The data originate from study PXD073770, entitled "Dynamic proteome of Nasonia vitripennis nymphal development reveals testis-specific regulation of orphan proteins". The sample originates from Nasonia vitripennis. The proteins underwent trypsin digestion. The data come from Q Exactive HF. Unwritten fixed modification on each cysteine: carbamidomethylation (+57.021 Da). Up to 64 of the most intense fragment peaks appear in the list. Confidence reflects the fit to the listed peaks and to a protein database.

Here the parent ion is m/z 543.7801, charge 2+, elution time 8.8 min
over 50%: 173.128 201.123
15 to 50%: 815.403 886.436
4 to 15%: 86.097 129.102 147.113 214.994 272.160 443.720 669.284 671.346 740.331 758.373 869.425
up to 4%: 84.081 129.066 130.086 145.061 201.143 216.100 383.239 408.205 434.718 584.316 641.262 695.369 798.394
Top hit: SLAGSSSNHVK
Est. probability: 99%
PTMs: none | Formula: C44H75N15O17 | Calculated monoisotopic mass: 1085.5465 Da | Precursor mass error: -0.8 ppm | Intensity explained: 92% | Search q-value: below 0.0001
Identified fragments: 84.081 (imm. K-NH3), 86.097 (imm. L/I), 129.066 (AG internal), 129.102 (y1-H2O), 130.086 (y1-NH3), 145.061 (GS internal), 147.113 (y1), 173.128 (a2), 201.123 (b2), 216.100 (AGS internal), 272.160 (b3), 383.239 (y3), 408.205 (y8++), 434.718 (y9-H2O++), 443.720 (y9++), 584.316 (y5), 671.346 (y6), 758.373 (y7), 815.403 (y8), 869.425 (y9-NH3), 886.436 (y9)